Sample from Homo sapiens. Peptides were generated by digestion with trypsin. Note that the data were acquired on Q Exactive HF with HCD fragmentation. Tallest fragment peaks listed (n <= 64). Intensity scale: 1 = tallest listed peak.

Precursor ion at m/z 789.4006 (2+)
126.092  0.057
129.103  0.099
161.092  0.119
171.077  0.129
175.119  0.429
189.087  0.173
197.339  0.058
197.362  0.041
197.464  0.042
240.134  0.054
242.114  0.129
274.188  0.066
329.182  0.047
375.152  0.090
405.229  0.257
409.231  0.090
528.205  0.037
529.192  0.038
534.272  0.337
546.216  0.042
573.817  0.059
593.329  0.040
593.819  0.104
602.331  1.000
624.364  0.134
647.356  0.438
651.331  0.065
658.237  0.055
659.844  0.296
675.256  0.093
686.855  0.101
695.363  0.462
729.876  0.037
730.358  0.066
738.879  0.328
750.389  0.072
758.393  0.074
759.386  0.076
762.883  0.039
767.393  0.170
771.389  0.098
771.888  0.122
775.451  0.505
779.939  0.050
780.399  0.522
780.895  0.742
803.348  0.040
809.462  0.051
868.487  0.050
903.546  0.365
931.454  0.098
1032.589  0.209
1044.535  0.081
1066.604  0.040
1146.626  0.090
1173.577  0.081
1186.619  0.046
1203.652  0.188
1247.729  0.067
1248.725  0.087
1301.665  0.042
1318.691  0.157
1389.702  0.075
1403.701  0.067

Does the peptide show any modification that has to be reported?
No, there is none to report.

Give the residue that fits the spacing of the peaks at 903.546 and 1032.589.
The interval measures 129.043 and matches glutamate (E), residue mass 129.043.

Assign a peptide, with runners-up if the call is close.
TSADGNEKKIEMVR (prob. 99%)

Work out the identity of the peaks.
  602.331 y10^2
  780.895 precursor-NH3^2
  780.399 precursor-H2O^2
  775.451 y6
  695.363 y12^2
  647.356 y5
  175.119 y1
  903.546 y7
  534.272 y4
  738.879 y13^2
  659.844 y11^2
  405.229 y3
  1032.589 y8
  1203.652 y10
  189.087 b2
  1318.691 y11
  171.077 b2-H2O
  242.114 b3-H2O
  161.092 a2
  593.819 y10-NH3^2
  686.855 y12-NH3^2
  931.454 b9
  675.256 b7
  375.152 b4
  1146.626 y9
  1044.535 b10
  1173.577 b11
  274.188 y2
  651.331 y11-NH3^2
  573.817 y9^2
  658.237 b7-NH3
  1186.619 y10-NH3
  546.216 b6
  1301.665 y11-NH3
  593.329 y10-H2O^2
  803.348 b8
  529.192 b6-NH3
  528.205 b6-H2O
  729.876 y13-H2O^2

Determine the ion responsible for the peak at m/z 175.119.
The m/z 175.119 peak is y1, meaning the last residue (R), charge 1+.

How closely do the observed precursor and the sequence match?
The theoretical value, m/z 789.4012, yields a relative error of -0.8 ppm.

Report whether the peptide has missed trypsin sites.
The enzyme failed to cut after K8 and K9, giving a count of 2.

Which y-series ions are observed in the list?
y1, y2, y3, y4, y5, y6, y7, y8, y9, y10, y11, y12 and y13.